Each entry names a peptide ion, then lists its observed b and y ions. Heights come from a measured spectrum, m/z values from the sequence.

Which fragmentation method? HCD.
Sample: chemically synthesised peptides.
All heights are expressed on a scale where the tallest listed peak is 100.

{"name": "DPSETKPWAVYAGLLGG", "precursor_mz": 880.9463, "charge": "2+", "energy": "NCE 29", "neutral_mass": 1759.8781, "mz_values": [133.061, 213.087, 246.145, 300.119, 359.229, 416.250, 429.162, 487.287, 506.740, 530.209, 556.275, 637.806, 650.351, 658.304, 673.325, 701.836, 755.357, 758.378, 814.920, 843.430, 941.436, 1012.473, 1103.588, 1111.542, 1231.683, 1274.605, 1345.642, 1402.664, 1515.748], "intensity_values": [2, 5, 29, 5, 3, 4, 11, 4, 5, 18, 17, 28, 8, 10, 29, 100, 1, 21, 4, 2, 4, 12, 3, 41, 2, 11, 8, 34, 15], "ion": ["y2", "b2", "y3", "b3", "y4", "y5", "b4", "y6", "b9++", "b5", "b10++", "b11++", "y7", "b6", "b12++", "b13++", "b7", "b14++", "b15++", "b16++", "b8", "b9", "y11", "b10", "y12", "b11", "b12", "b13", "b14"]}

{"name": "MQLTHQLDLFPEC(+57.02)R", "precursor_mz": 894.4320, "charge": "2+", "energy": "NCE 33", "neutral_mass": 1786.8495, "mz_values": [175.119, 260.106, 335.150, 373.190, 474.238, 561.245, 611.297, 657.817, 708.313, 739.356, 764.882, 821.397, 852.440, 936.424, 967.467, 1049.508, 1080.551, 1177.567, 1314.626, 1415.674, 1528.758], "intensity_values": [28, 90, 59, 26, 11, 100, 18, 42, 56, 28, 14, 72, 17, 50, 23, 78, 15, 75, 50, 28, 11], "ion": ["y1", "b2", "y2", "b3", "b4", "y4", "b5", "y10++", "y5", "b6", "y12++", "y6", "b7", "y7", "b8", "y8", "b9", "y9", "y10", "y11", "y12"]}

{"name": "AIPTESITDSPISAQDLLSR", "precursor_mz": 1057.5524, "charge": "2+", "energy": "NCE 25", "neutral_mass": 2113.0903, "mz_values": [175.119, 185.128, 262.151, 375.235, 488.319, 512.271, 599.304, 603.346, 712.388, 731.405, 802.442, 813.435, 889.474, 928.462, 965.492, 1015.494, 1099.611, 1186.643, 1225.631, 1301.670, 1402.717, 1515.801, 1602.833], "intensity_values": [2, 2, 7, 5, 3, 3, 6, 3, 6, 4, 4, 3, 10, 3, 100, 5, 21, 13, 2, 9, 19, 3, 5], "ion": ["y1", "b2", "y2", "y3", "y4", "b5", "b6", "y5", "b7", "y6", "y7", "b8", "y8", "b9", "y18++", "b10", "y10", "y11", "b12", "y12", "y13", "y14", "y15"]}

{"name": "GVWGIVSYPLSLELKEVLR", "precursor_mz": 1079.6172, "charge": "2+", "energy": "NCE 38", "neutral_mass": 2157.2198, "mz_values": [157.097, 175.119, 288.203, 343.176, 387.271, 400.198, 513.282, 516.314, 612.350, 644.409, 648.898, 699.382, 730.430, 757.493, 886.536, 999.620, 1086.652, 1199.736, 1296.789, 1459.852, 1546.884, 1645.952], "intensity_values": [2, 13, 6, 9, 8, 63, 16, 6, 2, 6, 12, 2, 2, 14, 7, 8, 13, 7, 100, 19, 31, 17], "ion": ["b2", "y1", "y2", "b3", "y3", "b4", "b5", "y4", "b6", "y5", "y11++", "b7", "y12++", "y6", "y7", "y8", "y9", "y10", "y11", "y12", "y13", "y14"]}

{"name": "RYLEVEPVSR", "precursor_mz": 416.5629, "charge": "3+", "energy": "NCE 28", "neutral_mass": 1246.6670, "mz_values": [175.119, 229.640, 262.151, 281.653, 320.172, 361.219, 433.256, 458.272, 562.298, 587.315, 661.367, 686.383, 790.409], "intensity_values": [7, 32, 12, 1, 3, 12, 13, 100, 71, 10, 47, 2, 15], "ion": ["y1", "y4++", "y2", "b4++", "b2", "y3", "b3", "y4", "b4", "y5", "b5", "y6", "b6"]}